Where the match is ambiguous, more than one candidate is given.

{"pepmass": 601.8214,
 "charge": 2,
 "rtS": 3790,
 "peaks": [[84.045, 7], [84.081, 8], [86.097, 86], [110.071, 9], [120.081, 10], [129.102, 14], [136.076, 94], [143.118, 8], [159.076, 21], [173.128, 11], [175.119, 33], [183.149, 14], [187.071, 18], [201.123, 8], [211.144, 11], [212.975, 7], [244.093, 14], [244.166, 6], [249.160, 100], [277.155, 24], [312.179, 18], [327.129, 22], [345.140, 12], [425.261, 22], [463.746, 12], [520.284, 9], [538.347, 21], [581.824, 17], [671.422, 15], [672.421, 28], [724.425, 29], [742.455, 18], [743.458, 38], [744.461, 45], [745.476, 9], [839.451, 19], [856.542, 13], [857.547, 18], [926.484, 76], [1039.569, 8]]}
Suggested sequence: YLSDWILHR
Estimated confidence: very high, 99%
Modifications: none
Molecular formula: C57H83N15O14
Theoretical neutral mass: 1201.6244 Da
Precursor error: +3.2 ppm
Matched intensity: 61%
Cleavages seen: 8 of 8
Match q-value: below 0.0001
Protein match: Dimethylglycine dehydrogenase (DMGDH, F1MDJ6)
Observed mass: 1201.628 Da
Matched peaks:
immonium L/I 86.097
immonium H 110.071
immonium Y 136.076
int(LS-CO) 173.128
y1 175.119
int(LS) 201.123
a2 249.160
b2 277.155
y2 312.179
y3 425.261
y7(2+) 463.746
y8(2+) 520.284
y4 538.347
y5 724.425
y6 839.451
y7 926.484
y8 1039.569

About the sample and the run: Taxon: Bos taurus. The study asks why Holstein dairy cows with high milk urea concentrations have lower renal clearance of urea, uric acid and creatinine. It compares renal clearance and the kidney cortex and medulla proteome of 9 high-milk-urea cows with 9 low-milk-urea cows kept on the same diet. Sample conditions: strain: German Holstein; material: kidney cortex and medulla; medium: total mixed ration, 15% crude protein. Proteins were proteolysed with trypsin. Instrument = Q Exactive HF.